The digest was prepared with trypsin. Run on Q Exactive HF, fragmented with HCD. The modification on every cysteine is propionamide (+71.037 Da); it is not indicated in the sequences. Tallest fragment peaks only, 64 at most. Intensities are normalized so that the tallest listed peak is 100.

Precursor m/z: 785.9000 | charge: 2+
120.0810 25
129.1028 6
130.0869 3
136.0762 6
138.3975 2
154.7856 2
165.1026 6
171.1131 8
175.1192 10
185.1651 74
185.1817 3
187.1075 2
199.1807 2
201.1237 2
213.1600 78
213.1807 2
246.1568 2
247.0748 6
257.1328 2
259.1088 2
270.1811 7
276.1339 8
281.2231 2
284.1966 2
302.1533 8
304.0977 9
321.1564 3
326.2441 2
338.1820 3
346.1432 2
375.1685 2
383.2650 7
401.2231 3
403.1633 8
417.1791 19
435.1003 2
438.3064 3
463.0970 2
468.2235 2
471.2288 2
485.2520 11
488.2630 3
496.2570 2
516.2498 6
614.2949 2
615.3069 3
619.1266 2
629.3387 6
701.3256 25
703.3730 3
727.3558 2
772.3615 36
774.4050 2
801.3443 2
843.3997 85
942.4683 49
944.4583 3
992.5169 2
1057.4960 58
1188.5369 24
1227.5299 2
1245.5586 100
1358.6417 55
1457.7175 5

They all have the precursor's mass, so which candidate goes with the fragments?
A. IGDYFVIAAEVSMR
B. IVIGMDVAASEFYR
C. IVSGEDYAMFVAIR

B, peptide IVIGMDVAASEFYR.

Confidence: 99%
Interpreted peaks:
  120.0810 Imm-F
  136.0762 Imm-Y
  171.1131 IG internal
  175.1192 y1
  185.1651 a2
  213.1600 b2
  247.0748 MD internal
  270.1811 VIG internal
  302.1533 IGM internal
  304.0977 GMD internal
  321.1564 y2-NH3
  326.2441 b3
  338.1820 y2
  346.1432 MDV internal
  383.2650 b4
  401.2231 VIGM internal
  403.1633 GMDV internal
  417.1791 IGMD internal
  468.2235 y3-NH3
  485.2520 y3
  614.2949 y4
  629.3387 b6
  701.3256 y5
  772.3615 y6
  843.3997 y7
  942.4683 y8
  1057.4960 y9
  1188.5369 y10
  1245.5586 y11
  1358.6417 y12
  1457.7175 y13